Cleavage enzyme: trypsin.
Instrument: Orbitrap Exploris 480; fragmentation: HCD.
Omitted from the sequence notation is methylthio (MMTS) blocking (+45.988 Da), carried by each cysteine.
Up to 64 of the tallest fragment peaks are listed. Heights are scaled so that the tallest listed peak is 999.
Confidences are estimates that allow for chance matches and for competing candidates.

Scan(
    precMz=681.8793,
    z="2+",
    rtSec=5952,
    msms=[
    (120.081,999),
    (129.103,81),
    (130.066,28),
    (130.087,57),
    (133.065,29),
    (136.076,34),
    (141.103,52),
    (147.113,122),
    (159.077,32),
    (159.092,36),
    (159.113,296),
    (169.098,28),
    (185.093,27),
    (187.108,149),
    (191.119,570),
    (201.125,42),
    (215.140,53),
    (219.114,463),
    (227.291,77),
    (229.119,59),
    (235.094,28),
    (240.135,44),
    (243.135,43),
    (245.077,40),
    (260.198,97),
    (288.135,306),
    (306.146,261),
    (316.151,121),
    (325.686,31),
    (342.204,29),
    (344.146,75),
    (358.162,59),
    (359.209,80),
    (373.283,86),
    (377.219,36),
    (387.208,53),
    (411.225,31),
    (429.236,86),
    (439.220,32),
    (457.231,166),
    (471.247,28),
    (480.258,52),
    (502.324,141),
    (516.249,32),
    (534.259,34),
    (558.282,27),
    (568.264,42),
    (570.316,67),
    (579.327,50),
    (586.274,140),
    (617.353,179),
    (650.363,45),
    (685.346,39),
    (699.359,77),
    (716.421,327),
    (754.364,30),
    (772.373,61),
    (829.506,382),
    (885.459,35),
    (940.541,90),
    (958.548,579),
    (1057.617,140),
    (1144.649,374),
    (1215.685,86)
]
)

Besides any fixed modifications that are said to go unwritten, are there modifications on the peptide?
No, none.

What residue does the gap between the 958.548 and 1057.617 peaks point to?
The observed gap, 99.069, agrees with the residue mass of valine (V), 99.068.

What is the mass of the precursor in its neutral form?
The neutral mass is 1361.744 Da, from (m/z − 1.00728) × 2.

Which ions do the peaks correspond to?
mz,ion
120.081,F immonium
129.103,y1-H2O
130.087,y1-NH3
147.113,y1
159.077,internal AS
159.113,internal SV-CO
169.098,internal SV-H2O
187.108,internal SV
191.119,a2
201.125,internal VE-CO
215.140,internal EI-CO
219.114,b2
229.119,internal VE
243.135,internal EI
245.077,internal DE
260.198,y2
288.135,b3-H2O
306.146,b3
316.151,internal SVE
342.204,internal VEI
344.146,internal VDE
358.162,internal DEI
373.283,y3
387.208,b4-H2O
429.236,internal SVEI
457.231,internal EIVD
471.247,internal DEII
502.324,y4
516.249,b5-H2O
534.259,b5
617.353,y5
716.421,y6
829.506,y7
940.541,y8-H2O
958.548,y8
1057.617,y9
1144.649,y10
1215.685,y11

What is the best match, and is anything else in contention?
FASVEIVDEIIK (prob. 0.99)

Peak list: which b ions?
b2, b3 and b5.

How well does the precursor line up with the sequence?
theoretical_mz=681.8794; error=-0.1 ppm.

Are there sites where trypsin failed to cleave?
The peptide contains none.

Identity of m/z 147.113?
The peak at m/z 147.113 belongs to y1, i.e. the last residue (K), charge 1+.